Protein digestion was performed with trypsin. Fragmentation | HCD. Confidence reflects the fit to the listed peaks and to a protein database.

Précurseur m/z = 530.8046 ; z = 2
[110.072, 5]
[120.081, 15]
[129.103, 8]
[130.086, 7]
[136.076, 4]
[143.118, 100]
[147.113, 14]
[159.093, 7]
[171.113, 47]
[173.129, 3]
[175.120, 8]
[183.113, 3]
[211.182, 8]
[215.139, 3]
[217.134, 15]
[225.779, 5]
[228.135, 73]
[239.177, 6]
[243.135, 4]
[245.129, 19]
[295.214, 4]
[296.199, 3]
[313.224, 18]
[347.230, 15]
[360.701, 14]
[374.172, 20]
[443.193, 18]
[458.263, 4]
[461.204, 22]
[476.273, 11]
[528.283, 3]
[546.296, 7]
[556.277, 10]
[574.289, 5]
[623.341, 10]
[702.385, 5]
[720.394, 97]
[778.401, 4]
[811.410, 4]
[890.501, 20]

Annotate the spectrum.
147.113 = y1 | 347.230 = y3 | 476.273 = y4 | 623.341 = y5 | 720.394 = y6 | 360.701 = y6^2+ | 890.501 = y8 | 171.113 = b2 | 228.135 = b3 | 129.103 = y1-H2O | 130.086 = y1-NH3 | 458.263 = y4-H2O | 702.385 = y6-H2O | 143.118 = a2 | 217.134 = int. PF-CO | 245.129 = int. PF | 374.172 = int. PFE | 461.204 = int. PFES | 574.289 = int. PFESI | 120.081 = imm. F

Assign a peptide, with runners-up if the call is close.
GLGLPFESIK - 99%

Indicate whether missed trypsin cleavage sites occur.
Count: 0.